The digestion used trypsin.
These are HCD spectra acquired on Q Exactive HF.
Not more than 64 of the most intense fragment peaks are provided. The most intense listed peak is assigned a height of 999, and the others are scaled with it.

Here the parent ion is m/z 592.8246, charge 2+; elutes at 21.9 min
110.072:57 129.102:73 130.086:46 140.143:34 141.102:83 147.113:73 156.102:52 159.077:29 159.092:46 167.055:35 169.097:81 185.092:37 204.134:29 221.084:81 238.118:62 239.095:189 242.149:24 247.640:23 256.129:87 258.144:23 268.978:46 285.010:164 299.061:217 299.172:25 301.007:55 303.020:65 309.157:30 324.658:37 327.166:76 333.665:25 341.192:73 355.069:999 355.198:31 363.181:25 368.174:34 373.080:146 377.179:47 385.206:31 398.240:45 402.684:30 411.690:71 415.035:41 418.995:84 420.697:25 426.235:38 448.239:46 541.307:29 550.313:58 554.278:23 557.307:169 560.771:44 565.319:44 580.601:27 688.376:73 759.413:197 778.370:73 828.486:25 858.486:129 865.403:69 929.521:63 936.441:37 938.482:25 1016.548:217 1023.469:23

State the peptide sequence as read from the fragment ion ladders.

Precursor at m/z 592.8246 and 2+, hence neutral mass 1183.635 Da.

For the y series, read from the C-terminus and start from water plus a proton (19.018):
y1 147.113: +128.095 = K
y2 204.134: +57.021 = G
y3 341.192: +137.058 = H
y? 541.307: +200.115 = a mass that would fit L/I + S, or T + V
y? 688.376: +147.069 = F
y? 759.413: +71.037 = A
y? 858.486: +99.073 = V
y? 929.521: +71.035 = A
y? 1016.548: +87.027 = S
How far from the last y ion to MH+? 168.09 = a mass that would fit A + P

The b ions, taken from the N-terminus, build up from a proton (1.007):
b2 169.097: +168.090 = a mass that would fit A + P
b3 256.129: +87.032 = S
b4 327.166: +71.037 = A
b5 426.235: +99.069 = V

Reading, N- to C-terminus: <168.090>SAVAF<200.115>HGK (unresolved stretches are given as masses).

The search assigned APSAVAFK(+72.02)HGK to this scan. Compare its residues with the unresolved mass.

AP accounts for the 168.090 gap (calc. 168.090).
K(+72.02) accounts for the 200.115 gap (calc. 200.116).
The whole peptide comes to 1183.635 Da, against 1183.635 measured.

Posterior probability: 0.90
Explained peaks:
y_1: 147.113
y_2: 204.134
y_3: 341.192
y_4: 541.307
y_5: 688.376
y_6: 759.413
y_7: 858.486
y_8: 929.521
y_9: 1016.548
y_10^2: 557.307
b_2: 169.097
b_3: 256.129
b_4: 327.166
b_5: 426.235
y_1-H2O: 129.102
y_1-NH3: 130.086
b_3-H2O: 238.118
b_4-H2O: 309.157
a_2: 141.102
a_4: 299.172
a_5: 398.240
internal AVA: 242.149
internal SAV: 258.144
internal PSAV: 355.198
imm H: 110.072